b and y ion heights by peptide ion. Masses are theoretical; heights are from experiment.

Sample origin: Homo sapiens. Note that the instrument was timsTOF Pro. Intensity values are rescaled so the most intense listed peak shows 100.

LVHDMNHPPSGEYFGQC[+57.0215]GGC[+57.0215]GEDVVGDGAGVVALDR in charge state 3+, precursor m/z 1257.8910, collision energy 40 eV
m/z 350.219 intensidad 100 b3
m/z 573.336 intensidad 84 y5
m/z 729.425 intensidad 37 y7
m/z 857.484 intensidad 49 y9
m/z 1029.532 intensidad 39 y11
m/z 1045.965 intensidad 84 y21++
m/z 1128.601 intensidad 18 y12
m/z 1314.590 intensidad 21 b12

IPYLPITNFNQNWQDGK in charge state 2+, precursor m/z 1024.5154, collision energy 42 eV
m/z 211.144 intensidad 20 b2
m/z 319.161 intensidad 20 y3
m/z 374.207 intensidad 33 b3
m/z 447.220 intensidad 29 y4
m/z 487.292 intensidad 100 b4
m/z 584.344 intensidad 14 b5
m/z 633.299 intensidad 13 y5
m/z 697.428 intensidad 20 b6
m/z 747.342 intensidad 12 y6
m/z 798.476 intensidad 4 b7
m/z 875.401 intensidad 16 y7
m/z 912.519 intensidad 19 b8
m/z 989.444 intensidad 16 y8
m/z 1059.587 intensidad 4 b9
m/z 1250.555 intensidad 18 y10
m/z 1351.603 intensidad 9 y11
m/z 1415.732 intensidad 8 b12
m/z 1561.739 intensidad 10 y13

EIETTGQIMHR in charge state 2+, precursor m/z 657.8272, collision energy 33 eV
m/z 443.218 intensidad 100 y3
m/z 473.224 intensidad 48 b4
m/z 556.302 intensidad 10 y4
m/z 684.361 intensidad 47 y5
m/z 741.382 intensidad 30 y6
m/z 842.430 intensidad 86 y7
m/z 943.478 intensidad 10 y8
m/z 1072.520 intensidad 51 y9

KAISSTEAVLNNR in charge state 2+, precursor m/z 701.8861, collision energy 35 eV
m/z 313.223 intensidad 42 b3
m/z 400.255 intensidad 22 b4
m/z 403.205 intensidad 39 y3
m/z 487.287 intensidad 44 b5
m/z 516.289 intensidad 100 y4
m/z 588.335 intensidad 10 b6
m/z 615.357 intensidad 56 y5
m/z 686.394 intensidad 53 y6
m/z 788.415 intensidad 42 b8
m/z 815.437 intensidad 63 y7
m/z 887.483 intensidad 35 b9
m/z 916.485 intensidad 9 y8
m/z 1003.517 intensidad 64 y9
m/z 1090.549 intensidad 19 y10
m/z 1203.633 intensidad 36 y11
m/z 1274.670 intensidad 9 y12

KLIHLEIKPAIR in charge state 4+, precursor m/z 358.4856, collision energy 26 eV
m/z 228.650 intensidad 23 y4++
m/z 242.186 intensidad 13 b2
m/z 288.203 intensidad 36 y2
m/z 355.270 intensidad 14 b3
m/z 359.240 intensidad 24 y3
m/z 456.293 intensidad 100 y4
m/z 470.303 intensidad 3 y8++
m/z 492.329 intensidad 15 b4
m/z 538.832 intensidad 10 y9++
m/z 584.388 intensidad 14 y5
m/z 605.413 intensidad 3 b5
m/z 697.472 intensidad 10 y6
m/z 734.456 intensidad 9 b6
m/z 826.515 intensidad 16 y7
m/z 847.540 intensidad 5 b7
m/z 939.599 intensidad 7 y8

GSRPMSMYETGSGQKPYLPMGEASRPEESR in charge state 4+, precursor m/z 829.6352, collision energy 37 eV
m/z 387.199 intensidad 29 y6++
m/z 391.194 intensidad 15 y3
m/z 520.220 intensidad 36 b9++
m/z 570.744 intensidad 55 b10++
m/z 616.287 intensidad 28 b6
m/z 617.289 intensidad 18 y5
m/z 624.786 intensidad 16 y11++
m/z 673.312 intensidad 8 y12++
m/z 729.854 intensidad 100 y13++
m/z 747.328 intensidad 43 b7
m/z 799.359 intensidad 34 b15++
m/z 859.912 intensidad 35 y15++
m/z 860.422 intensidad 9 y7
m/z 910.391 intensidad 18 b8
m/z 923.959 intensidad 7 y16++
m/z 1128.516 intensidad 34 b21++
m/z 1139.050 intensidad 37 y21++
m/z 1203.571 intensidad 9 y22++
m/z 1469.615 intensidad 7 b14

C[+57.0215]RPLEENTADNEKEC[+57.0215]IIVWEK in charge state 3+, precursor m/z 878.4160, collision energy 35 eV
m/z 276.155 intensidad 24 y2
m/z 317.139 intensidad 100 b2
m/z 450.206 intensidad 72 b7++
m/z 462.235 intensidad 11 y3
m/z 561.303 intensidad 12 y4
m/z 602.823 intensidad 56 y9++
m/z 667.345 intensidad 59 y10++
m/z 843.873 intensidad 43 b14++
m/z 867.922 intensidad 27 y14++
m/z 923.888 intensidad 56 b15++
m/z 947.502 intensidad 46 y7
m/z 1036.972 intensidad 57 b17++
m/z 1071.489 intensidad 38 b9
m/z 1076.544 intensidad 10 y8
m/z 1179.546 intensidad 14 b19++
m/z 1186.516 intensidad 71 b10

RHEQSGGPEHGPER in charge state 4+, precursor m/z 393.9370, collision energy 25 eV
m/z 276.138 intensidad 55 b4++
m/z 294.167 intensidad 17 b2
m/z 298.151 intensidad 59 y5++
m/z 376.675 intensidad 38 b7++
m/z 401.214 intensidad 26 y3
m/z 423.210 intensidad 28 b3
m/z 458.236 intensidad 100 y4
m/z 511.736 intensidad 31 y10++
m/z 551.268 intensidad 28 b4
m/z 595.295 intensidad 32 y5
m/z 695.322 intensidad 7 b6
m/z 724.337 intensidad 37 y6
m/z 752.343 intensidad 15 b7
m/z 878.411 intensidad 22 y8

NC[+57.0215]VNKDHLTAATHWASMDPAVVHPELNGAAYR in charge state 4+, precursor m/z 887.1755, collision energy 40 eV
m/z 275.081 intensidad 61 b2
m/z 374.149 intensidad 37 b3
m/z 434.690 intensidad 23 b7++
m/z 488.192 intensidad 53 b4
m/z 491.232 intensidad 31 b8++
m/z 537.278 intensidad 9 y5
m/z 564.283 intensidad 55 y10++
m/z 612.793 intensidad 21 b11++
m/z 613.817 intensidad 65 y11++
m/z 663.317 intensidad 26 b12++
m/z 731.314 intensidad 10 b6
m/z 731.846 intensidad 63 b13++
m/z 747.397 intensidad 82 y14++
m/z 804.910 intensidad 54 y15++
m/z 824.886 intensidad 67 b14++
m/z 860.405 intensidad 100 b15++
m/z 870.430 intensidad 29 y16++
m/z 913.946 intensidad 37 y17++
m/z 949.465 intensidad 48 y18++
m/z 990.500 intensidad 9 y9
m/z 1026.954 intensidad 31 b18++
m/z 1042.505 intensidad 41 y19++
m/z 1075.481 intensidad 10 b19++
m/z 1110.999 intensidad 39 b20++
m/z 1127.559 intensidad 46 y10
m/z 1160.534 intensidad 35 b21++
m/z 1161.558 intensidad 20 y21++
m/z 1210.068 intensidad 47 b22++
m/z 1232.595 intensidad 29 y23++
m/z 1396.733 intensidad 19 y13

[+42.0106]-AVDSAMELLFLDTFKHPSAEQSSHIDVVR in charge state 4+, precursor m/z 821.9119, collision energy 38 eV
m/z 213.123 intensidad 19 b2
m/z 274.187 intensidad 41 y2
m/z 328.150 intensidad 60 b3
m/z 369.716 intensidad 14 y6++
m/z 373.256 intensidad 27 y3
m/z 413.233 intensidad 8 y7++
m/z 415.182 intensidad 17 b4
m/z 486.219 intensidad 15 b5
m/z 488.283 intensidad 21 y4
m/z 585.299 intensidad 26 y10++
m/z 601.367 intensidad 25 y5
m/z 617.260 intensidad 15 b6
m/z 620.818 intensidad 58 y11++
m/z 664.334 intensidad 30 y12++
m/z 712.860 intensidad 100 y13++
m/z 738.426 intensidad 38 y6
m/z 746.303 intensidad 18 b7
m/z 781.390 intensidad 70 y14++
m/z 825.458 intensidad 31 y7
m/z 845.437 intensidad 63 y15++
m/z 859.387 intensidad 32 b8
m/z 912.490 intensidad 14 y8
m/z 918.971 intensidad 41 y16++
m/z 969.495 intensidad 22 y17++
m/z 972.471 intensidad 18 b9
m/z 1027.009 intensidad 28 y18++
m/z 1040.548 intensidad 17 y9
m/z 1058.525 intensidad 40 b19++
m/z 1083.551 intensidad 36 y19++
m/z 1157.085 intensidad 32 y20++
m/z 1169.591 intensidad 25 y10
m/z 1213.627 intensidad 45 y21++
m/z 1270.169 intensidad 29 y22++
m/z 1327.660 intensidad 36 y12
m/z 1424.713 intensidad 28 y13

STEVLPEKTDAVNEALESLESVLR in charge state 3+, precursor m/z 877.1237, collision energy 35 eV
m/z 288.203 intensidad 47 y2
m/z 318.130 intensidad 36 b3
m/z 387.271 intensidad 32 y3
m/z 417.198 intensidad 47 b4
m/z 466.756 intensidad 32 y8++
m/z 474.303 intensidad 68 y4
m/z 523.298 intensidad 38 y9++
m/z 530.282 intensidad 45 b5
m/z 558.817 intensidad 38 y10++
m/z 586.296 intensidad 76 b11++
m/z 603.346 intensidad 85 y5
m/z 623.338 intensidad 34 y11++
m/z 627.335 intensidad 71 b6
m/z 635.830 intensidad 10 b12++
m/z 680.359 intensidad 40 y12++
m/z 716.430 intensidad 46 y6
m/z 729.894 intensidad 23 y13++
m/z 756.377 intensidad 46 b7
m/z 757.373 intensidad 83 b14++
m/z 792.891 intensidad 47 b15++
m/z 803.462 intensidad 100 y7
m/z 849.433 intensidad 23 b16++
m/z 873.449 intensidad 32 y16++
m/z 913.955 intensidad 50 b17++
m/z 932.505 intensidad 44 y8
m/z 957.471 intensidad 38 b18++
m/z 985.520 intensidad 26 b9
m/z 1014.013 intensidad 25 b19++
m/z 1045.589 intensidad 57 y9
m/z 1050.545 intensidad 57 y19++
m/z 1078.534 intensidad 36 b20++
m/z 1107.087 intensidad 38 y20++
m/z 1116.626 intensidad 20 y10
m/z 1156.621 intensidad 21 y21++
m/z 1171.584 intensidad 20 b11
m/z 1221.142 intensidad 71 y22++
m/z 1245.668 intensidad 22 y11
m/z 1271.666 intensidad 28 y23++
m/z 1359.711 intensidad 46 y12